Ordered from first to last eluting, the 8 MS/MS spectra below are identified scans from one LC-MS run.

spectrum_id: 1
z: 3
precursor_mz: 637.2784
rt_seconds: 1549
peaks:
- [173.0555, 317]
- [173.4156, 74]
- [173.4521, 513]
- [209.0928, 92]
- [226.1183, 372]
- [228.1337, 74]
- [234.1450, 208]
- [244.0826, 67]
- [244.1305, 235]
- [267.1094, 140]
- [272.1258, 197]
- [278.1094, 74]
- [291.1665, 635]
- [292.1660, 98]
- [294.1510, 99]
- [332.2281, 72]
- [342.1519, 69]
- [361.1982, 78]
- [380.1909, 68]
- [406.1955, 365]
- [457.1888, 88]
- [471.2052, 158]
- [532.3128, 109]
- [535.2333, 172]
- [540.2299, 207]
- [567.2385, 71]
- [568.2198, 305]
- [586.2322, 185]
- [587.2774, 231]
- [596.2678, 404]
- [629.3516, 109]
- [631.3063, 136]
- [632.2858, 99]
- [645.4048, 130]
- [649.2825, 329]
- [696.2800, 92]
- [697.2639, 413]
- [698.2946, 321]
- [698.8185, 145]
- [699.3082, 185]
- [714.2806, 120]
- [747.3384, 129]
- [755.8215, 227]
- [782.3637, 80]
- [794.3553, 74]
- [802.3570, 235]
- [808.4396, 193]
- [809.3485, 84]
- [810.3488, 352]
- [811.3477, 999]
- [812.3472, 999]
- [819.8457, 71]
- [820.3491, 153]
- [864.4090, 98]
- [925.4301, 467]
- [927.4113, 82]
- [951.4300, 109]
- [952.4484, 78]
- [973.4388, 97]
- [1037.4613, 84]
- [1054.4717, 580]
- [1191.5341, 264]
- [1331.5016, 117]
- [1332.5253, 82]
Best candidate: DGVQDGFHEIYNEDGSK (99%)
Mods: none; Residues whose order the peaks leave open: D1-G2, D5-F7, S16-K17
Annotated peaks: 173.0555 is b2; 228.1337 is VQ internal; 234.1450 is y2; 244.1305 is a3; 267.1094 is HE internal; 272.1258 is b3; 291.1665 is y3; 380.1909 is HEI internal; 406.1955 is y4; 535.2333 is y5; 596.2678 is y10^2; 649.2825 is y6; 755.8215 is y13^2; 810.3488 is b14^2; 811.3477 is y14-NH3^2; 812.3472 is y7; 819.8457 is y14^2; 925.4301 is y8; 1037.4613 is y9-NH3; 1054.4717 is y9; 1191.5341 is y10

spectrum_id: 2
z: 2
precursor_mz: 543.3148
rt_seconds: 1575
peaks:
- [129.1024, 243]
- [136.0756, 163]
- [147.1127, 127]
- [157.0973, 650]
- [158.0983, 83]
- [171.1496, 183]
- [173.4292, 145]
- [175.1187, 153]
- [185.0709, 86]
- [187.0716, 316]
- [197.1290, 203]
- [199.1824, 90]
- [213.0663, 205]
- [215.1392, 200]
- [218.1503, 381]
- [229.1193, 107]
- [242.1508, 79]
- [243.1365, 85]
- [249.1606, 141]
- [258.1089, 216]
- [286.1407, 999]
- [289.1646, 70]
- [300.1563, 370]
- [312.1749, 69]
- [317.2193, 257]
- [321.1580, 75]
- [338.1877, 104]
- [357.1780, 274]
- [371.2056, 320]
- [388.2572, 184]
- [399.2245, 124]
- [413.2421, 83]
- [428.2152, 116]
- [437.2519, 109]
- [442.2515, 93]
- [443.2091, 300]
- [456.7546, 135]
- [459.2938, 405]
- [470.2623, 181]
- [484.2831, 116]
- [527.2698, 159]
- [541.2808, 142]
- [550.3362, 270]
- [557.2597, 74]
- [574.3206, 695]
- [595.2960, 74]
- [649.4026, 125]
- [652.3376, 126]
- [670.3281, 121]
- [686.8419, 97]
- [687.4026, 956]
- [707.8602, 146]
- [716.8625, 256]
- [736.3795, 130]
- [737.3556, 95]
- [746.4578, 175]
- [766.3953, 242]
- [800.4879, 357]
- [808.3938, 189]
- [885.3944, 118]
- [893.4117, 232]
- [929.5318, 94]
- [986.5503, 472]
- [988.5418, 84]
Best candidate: VGEIIDAAVAK (99%)
Mods: none; Residues whose order the peaks leave open: none
Annotated peaks: 129.1024 is a2; 147.1127 is y1; 157.0973 is b2; 187.0716 is GE internal; 215.1392 is EI-CO internal; 218.1503 is y2; 229.1193 is ID internal; 242.1508 is AAV internal; 243.1365 is EI internal; 258.1089 is DAA internal; 286.1407 is b3; 300.1563 is GEI internal; 317.2193 is y3; 357.1780 is DAAV internal; 388.2572 is y4; 399.2245 is b4; 413.2421 is GEII internal; 456.7546 is y9-NH3^2; 459.2938 is y5; 574.3206 is y6; 687.4026 is y7; 800.4879 is y8; 929.5318 is y9; 986.5503 is y10

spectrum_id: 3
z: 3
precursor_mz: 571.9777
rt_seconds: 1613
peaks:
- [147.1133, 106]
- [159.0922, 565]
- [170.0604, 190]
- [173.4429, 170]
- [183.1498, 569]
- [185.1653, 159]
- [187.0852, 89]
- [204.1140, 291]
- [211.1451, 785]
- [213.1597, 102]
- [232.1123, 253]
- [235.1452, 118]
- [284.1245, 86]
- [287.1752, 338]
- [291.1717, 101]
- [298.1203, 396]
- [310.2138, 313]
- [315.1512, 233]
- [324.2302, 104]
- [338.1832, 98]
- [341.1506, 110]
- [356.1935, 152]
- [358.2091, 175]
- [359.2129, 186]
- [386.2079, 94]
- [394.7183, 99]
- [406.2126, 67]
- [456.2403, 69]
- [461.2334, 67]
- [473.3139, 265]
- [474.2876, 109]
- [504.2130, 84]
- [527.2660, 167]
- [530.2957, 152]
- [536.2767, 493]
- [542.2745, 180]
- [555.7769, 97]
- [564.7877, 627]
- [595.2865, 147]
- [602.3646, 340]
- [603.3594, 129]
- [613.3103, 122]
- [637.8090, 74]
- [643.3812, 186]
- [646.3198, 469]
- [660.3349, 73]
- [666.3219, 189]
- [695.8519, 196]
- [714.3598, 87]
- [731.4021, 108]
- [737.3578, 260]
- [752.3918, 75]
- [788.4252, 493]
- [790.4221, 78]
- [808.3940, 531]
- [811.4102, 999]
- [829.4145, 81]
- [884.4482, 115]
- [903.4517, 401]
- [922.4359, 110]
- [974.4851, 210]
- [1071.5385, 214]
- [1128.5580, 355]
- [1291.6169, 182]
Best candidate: IPLVYGPADGEEGLRK (99%)
Mods: none; Residues whose order the peaks leave open: I1-P2, G13-R15
Annotated peaks: 147.1133 is y1; 183.1498 is a2; 185.1653 is LV-CO internal; 211.1451 is b2; 213.1597 is LV internal; 284.1245 is PAD internal; 310.2138 is PLV internal; 324.2302 is b3; 386.2079 is y7-NH3^2; 394.7183 is y7^2; 473.3139 is y4; 527.2660 is y10-H2O^2; 530.2957 is PLVYG internal; 536.2767 is y10^2; 555.7769 is y11-H2O^2; 564.7877 is y11^2; 602.3646 is y5; 637.8090 is y12-NH3^2; 643.3812 is b6; 646.3198 is y12^2; 695.8519 is y13^2; 731.4021 is y6; 752.3918 is y14^2; 788.4252 is y7; 903.4517 is y8; 974.4851 is y9; 1071.5385 is y10; 1128.5580 is y11; 1291.6169 is y12

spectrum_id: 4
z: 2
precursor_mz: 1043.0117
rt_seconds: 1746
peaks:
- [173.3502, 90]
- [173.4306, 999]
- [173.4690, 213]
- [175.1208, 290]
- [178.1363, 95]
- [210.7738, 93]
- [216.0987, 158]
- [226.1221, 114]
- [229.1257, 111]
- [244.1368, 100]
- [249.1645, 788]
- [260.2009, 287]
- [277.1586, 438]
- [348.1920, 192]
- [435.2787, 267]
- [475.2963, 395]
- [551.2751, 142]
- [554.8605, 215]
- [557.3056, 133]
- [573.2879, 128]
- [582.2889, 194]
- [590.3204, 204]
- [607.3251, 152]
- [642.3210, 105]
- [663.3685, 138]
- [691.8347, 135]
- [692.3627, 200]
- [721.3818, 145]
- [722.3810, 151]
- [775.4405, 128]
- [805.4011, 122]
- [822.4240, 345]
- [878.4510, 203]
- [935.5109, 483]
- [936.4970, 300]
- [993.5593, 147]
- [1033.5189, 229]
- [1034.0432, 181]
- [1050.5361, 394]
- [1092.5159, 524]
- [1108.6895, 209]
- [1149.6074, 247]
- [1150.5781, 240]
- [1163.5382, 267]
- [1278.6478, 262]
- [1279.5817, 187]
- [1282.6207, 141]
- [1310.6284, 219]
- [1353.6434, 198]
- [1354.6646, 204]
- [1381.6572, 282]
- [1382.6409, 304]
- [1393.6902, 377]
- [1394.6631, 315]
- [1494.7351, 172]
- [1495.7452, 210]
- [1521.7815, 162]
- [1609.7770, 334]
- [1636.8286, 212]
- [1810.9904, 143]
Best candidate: YIATDKDEVDITNGDFLR (99%)
Mods: none; Residues whose order the peaks leave open: Y1-I2, G14-D15, F16-L17
Annotated peaks: 175.1208 is y1; 249.1645 is a2; 277.1586 is b2; 348.1920 is b3; 435.2787 is y3; 607.3251 is y5; 692.3627 is b6; 721.3818 is y6; 805.4011 is y7-NH3; 822.4240 is y7; 935.5109 is y8; 1033.5189 is y9-NH3; 1050.5361 is y9; 1149.6074 is y10; 1278.6478 is y11; 1393.6902 is y12; 1521.7815 is y13; 1636.8286 is y14
Probably mixed in: YGITREEQDAFALDSQLK, charge 2, m/z 1042.52; its peaks: 260.2009 is y2; 475.2963 is y4; 590.3204 is y5; 1092.5159 is b9; 1381.6572 is b12; 1494.7351 is b13; 1609.7770 is b14

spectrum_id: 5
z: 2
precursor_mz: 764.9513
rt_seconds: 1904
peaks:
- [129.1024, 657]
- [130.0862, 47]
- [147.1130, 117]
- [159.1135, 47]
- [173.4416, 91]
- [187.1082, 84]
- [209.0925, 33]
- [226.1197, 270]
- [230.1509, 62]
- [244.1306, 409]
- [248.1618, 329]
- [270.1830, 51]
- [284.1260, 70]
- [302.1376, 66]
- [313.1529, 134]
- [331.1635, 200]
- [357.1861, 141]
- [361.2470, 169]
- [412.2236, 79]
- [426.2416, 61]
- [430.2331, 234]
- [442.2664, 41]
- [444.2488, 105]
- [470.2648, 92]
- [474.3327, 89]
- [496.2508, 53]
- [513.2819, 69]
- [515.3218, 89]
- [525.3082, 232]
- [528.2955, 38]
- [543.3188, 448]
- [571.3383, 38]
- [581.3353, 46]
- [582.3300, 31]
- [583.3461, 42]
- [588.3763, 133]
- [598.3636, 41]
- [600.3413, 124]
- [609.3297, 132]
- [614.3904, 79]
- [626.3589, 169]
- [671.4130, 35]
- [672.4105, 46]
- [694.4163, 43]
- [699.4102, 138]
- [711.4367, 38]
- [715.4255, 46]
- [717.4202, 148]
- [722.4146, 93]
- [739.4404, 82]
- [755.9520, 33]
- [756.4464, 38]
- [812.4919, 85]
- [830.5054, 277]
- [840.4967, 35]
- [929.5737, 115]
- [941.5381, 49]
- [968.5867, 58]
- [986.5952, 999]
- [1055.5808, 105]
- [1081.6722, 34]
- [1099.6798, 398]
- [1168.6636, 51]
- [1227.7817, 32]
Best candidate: VSDKIGVIENLLTK (99%)
Mods: none; Residues whose order the peaks leave open: none
Annotated peaks: 129.1024 is y1-H2O; 130.0862 is y1-NH3; 147.1130 is y1; 159.1135 is a2; 187.1082 is b2; 230.1509 is y2-H2O; 244.1306 is DK internal; 248.1618 is y2; 270.1830 is IGV internal; 284.1260 is b3-H2O; 302.1376 is b3; 313.1529 is SDK-H2O internal; 331.1635 is SDK internal; 361.2470 is y3; 412.2236 is b4-H2O; 430.2331 is b4; 442.2664 is NLLT internal; 444.2488 is SDKI internal; 470.2648 is IENL internal; 474.3327 is y4; 515.3218 is a5; 525.3082 is b5-H2O; 528.2955 is b10^2; 543.3188 is b5; 582.3300 is b6-H2O; 588.3763 is y5; 600.3413 is b6; 614.3904 is y11^2; 671.4130 is a7; 699.4102 is b7; 715.4255 is y13^2; 717.4202 is y6; 755.9520 is p-H2O^2; 756.4464 is p-NH3^2; 812.4919 is b8; 830.5054 is y7; 929.5737 is y8; 941.5381 is b9; 968.5867 is y9-H2O; 986.5952 is y9; 1055.5808 is b10; 1081.6722 is y10-H2O; 1099.6798 is y10; 1168.6636 is b11; 1227.7817 is y11

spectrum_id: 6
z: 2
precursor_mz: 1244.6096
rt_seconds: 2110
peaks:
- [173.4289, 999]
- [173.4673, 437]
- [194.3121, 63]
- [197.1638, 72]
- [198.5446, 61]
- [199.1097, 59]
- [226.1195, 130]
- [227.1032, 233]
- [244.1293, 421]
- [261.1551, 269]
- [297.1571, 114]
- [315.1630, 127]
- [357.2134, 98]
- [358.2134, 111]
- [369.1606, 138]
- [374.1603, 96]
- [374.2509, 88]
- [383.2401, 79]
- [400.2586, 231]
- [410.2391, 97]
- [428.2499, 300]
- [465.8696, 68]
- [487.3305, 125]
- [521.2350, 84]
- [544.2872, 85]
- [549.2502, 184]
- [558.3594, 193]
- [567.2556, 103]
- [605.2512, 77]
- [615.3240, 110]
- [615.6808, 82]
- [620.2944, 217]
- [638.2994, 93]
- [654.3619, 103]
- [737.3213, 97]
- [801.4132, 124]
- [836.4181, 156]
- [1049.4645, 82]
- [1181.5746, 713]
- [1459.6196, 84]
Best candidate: KDALPEFFTDVNQM(+15.99)YDALLNK (90%)
Mods: oxidation on M14; Residues whose order the peaks leave open: K1-D2, P5-F7, F8-D16, A17-L19, N20-K21
Annotated peaks: 226.1195 is b2-H2O; 227.1032 is b2-NH3; 244.1293 is b2; 261.1551 is y2; 297.1571 is b3-H2O; 315.1630 is b3; 357.2134 is y3-NH3; 410.2391 is b4-H2O; 428.2499 is b4; 521.2350 is PEFF internal; 558.3594 is y5; 801.4132 is b7

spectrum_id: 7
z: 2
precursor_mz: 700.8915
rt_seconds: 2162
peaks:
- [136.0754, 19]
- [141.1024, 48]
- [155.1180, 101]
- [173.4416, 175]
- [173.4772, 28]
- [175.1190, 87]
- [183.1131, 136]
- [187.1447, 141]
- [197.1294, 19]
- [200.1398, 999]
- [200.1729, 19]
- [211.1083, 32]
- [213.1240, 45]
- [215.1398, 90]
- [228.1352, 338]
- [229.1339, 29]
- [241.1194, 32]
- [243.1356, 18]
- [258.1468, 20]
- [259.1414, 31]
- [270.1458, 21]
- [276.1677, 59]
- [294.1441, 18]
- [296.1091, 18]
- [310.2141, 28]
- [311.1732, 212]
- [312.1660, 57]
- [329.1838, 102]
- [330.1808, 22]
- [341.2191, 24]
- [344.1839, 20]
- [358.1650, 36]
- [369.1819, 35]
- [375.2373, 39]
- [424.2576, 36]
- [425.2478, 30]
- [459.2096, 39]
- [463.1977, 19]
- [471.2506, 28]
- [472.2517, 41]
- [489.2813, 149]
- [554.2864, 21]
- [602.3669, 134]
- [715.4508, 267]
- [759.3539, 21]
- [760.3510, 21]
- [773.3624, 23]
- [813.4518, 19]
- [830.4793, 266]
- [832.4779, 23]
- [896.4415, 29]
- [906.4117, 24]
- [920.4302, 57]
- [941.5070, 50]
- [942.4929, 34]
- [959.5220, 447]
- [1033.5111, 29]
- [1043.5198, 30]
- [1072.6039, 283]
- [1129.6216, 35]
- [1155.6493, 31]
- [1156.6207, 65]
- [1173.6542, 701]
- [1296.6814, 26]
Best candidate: NITLEDLINVTR (99%)
Mods: none; Residues whose order the peaks leave open: N1-I2
Annotated peaks: 175.1190 is y1; 187.1447 is IT-CO internal; 197.1294 is IT-H2O internal; 200.1398 is a2; 211.1083 is b2-NH3; 215.1398 is IT internal; 228.1352 is b2; 243.1356 is LE internal; 259.1414 is y2-NH3; 276.1677 is y2; 311.1732 is b3-H2O; 329.1838 is b3; 341.2191 is LIN internal; 344.1839 is TLE internal; 358.1650 is LED internal; 375.2373 is y3; 424.2576 is b4-H2O; 459.2096 is TLED internal; 471.2506 is LEDL internal; 472.2517 is y4-NH3; 489.2813 is y4; 554.2864 is b5-NH3; 602.3669 is y5; 715.4508 is y6; 813.4518 is y7-NH3; 830.4793 is y7; 941.5070 is y8-H2O; 942.4929 is y8-NH3; 959.5220 is y8; 1072.6039 is y9; 1155.6493 is y10-H2O; 1156.6207 is y10-NH3; 1173.6542 is y10

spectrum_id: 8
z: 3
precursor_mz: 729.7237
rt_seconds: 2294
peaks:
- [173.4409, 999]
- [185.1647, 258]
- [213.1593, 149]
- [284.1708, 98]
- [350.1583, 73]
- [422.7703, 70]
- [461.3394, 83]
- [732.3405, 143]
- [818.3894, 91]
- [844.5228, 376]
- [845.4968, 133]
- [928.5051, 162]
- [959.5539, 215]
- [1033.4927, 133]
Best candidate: IVEDITKEILSTIDADFHK (90%)
Mods: none; Residues whose order the peaks leave open: I1-V2, E3-E8, S11-F17, H18-K19
Annotated peaks: 185.1647 is a2; 213.1593 is b2; 284.1708 is y2; 928.5051 is b8; 1033.4927 is y9

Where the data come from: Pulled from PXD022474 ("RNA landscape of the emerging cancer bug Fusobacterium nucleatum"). Sampled organism(s): Fusobacterium nucleatum subsp. nucleatum ATCC 23726. Recorded for this sample: strain: ATCC 23726. Enzyme used for proteolysis: trypsin. Acquired on Orbitrap Fusion with HCD.